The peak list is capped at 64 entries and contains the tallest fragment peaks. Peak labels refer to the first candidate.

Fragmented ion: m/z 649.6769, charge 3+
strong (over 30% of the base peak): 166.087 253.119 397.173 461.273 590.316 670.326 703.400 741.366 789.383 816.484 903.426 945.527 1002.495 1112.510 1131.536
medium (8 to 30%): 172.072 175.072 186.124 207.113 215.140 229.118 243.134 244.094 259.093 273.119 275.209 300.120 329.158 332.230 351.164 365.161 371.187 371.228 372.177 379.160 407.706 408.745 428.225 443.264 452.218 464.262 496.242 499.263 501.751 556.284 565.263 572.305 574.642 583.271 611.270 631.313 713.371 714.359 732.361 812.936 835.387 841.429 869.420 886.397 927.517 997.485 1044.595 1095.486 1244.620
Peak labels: GN internal 172.072, GK internal 186.124, LE-CO internal 215.140, VE internal 229.118, LE internal 243.134, EE internal 259.093, TGN internal 273.119, y2+ 275.209, y3+ 332.230, b3+ 371.228, LEE internal 372.177, y7++ 408.745, y4-H2O+ 443.264, b8++ 452.218, y4+ 461.273, y8-H2O++ 464.262, b9++ 501.751, y5-H2O+ 572.305, y5+ 590.316, b5+ 631.313, y6+ 703.400, b6+ 732.361, b7+ 789.383, y7+ 816.484, b8-NH3+ 886.397, b8+ 903.426, y8-H2O+ 927.517, y8+ 945.527, b9+ 1002.495, y9+ 1044.595, b10+ 1131.536, b11+ 1244.620
Top candidate: KLEEMTGNVELLEEGKK (very strong)
Modifications: none; Chemical formula: C83H143N21O30S; Calculated monoisotopic mass: 1946.0030 Da; Precursor error: +3.0 ppm; Share of listed intensity explained: 55%; Cleavages seen: 12 of 16; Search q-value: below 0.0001; From protein: Myosin-11a isoform X1 (myh11a, A0A8M9QFE6); Stretches of unproven order: K1-E3, E4-M5

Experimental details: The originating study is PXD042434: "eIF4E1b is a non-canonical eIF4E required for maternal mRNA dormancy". The sample analysed here came from Danio rerio. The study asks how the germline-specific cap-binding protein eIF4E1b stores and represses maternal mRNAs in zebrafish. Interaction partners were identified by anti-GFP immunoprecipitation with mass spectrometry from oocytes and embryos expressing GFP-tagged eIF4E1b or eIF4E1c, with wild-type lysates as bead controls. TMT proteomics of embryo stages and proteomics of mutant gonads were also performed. The protein sample was treated with trypsin for digestion. Fragmented using HCD.